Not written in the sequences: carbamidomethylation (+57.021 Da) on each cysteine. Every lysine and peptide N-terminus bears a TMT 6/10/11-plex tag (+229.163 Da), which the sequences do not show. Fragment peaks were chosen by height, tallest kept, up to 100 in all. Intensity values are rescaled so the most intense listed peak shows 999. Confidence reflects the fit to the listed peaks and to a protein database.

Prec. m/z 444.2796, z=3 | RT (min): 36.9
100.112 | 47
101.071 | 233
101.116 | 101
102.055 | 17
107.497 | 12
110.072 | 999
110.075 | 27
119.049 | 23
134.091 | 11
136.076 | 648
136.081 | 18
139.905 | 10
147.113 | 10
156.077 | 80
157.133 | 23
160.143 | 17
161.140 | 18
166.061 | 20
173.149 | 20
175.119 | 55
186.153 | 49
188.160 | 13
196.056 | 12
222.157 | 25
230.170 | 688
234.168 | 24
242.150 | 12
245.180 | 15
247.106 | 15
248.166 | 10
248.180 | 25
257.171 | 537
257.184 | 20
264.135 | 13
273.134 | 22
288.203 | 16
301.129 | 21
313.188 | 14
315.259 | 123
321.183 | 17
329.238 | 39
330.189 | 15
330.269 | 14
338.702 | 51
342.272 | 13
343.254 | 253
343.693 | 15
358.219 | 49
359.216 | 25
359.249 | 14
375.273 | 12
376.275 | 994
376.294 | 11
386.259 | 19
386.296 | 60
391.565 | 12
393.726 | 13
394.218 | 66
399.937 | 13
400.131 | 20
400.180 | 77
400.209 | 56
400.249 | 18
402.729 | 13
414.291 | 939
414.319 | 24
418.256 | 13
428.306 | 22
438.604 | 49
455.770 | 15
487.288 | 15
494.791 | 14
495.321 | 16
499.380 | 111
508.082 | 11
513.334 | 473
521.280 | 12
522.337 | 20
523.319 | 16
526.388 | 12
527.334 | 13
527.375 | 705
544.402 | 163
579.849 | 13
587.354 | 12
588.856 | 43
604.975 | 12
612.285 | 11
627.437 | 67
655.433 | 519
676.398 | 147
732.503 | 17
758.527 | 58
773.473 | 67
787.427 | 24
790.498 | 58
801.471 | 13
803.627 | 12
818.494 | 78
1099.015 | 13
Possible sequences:
  IALQYHK | 99%
Formula: C57[13C]8H105N13[15N]2O14 | Explained intensity: 82% | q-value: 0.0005 | Protein's organism: Rattus norvegicus | Stretches of unproven order: none
Explained peaks:
mz,ion
101.071,Q immonium
110.072,H immonium
136.076,Y immonium
230.170,whole tag
242.150,int(LQ)
257.171,y2++
273.134,int(YH-CO)
301.129,int(YH)
313.188,int(ALQ)
315.259,a1+
330.189,y3-NH3++
338.702,y3++
343.254,b1+
359.249,y1-NH3+
376.275,y1+
386.296,a2+
394.218,y4-NH3++
402.729,y4++
414.291,b2+
438.604,parent-NH3+++
494.791,y6++
495.321,y2-H2O+
499.380,a3+
513.334,y2+
527.375,b3+
627.437,a4+
655.433,b4+
676.398,y3+
787.427,y4-NH3+
790.498,a5+
801.471,b5-NH3+
818.494,b5+

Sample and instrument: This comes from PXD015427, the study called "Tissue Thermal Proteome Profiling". The analysed material came from Rattus norvegicus. Protease for the digest: trypsin. Setup: Q Exactive, HCD.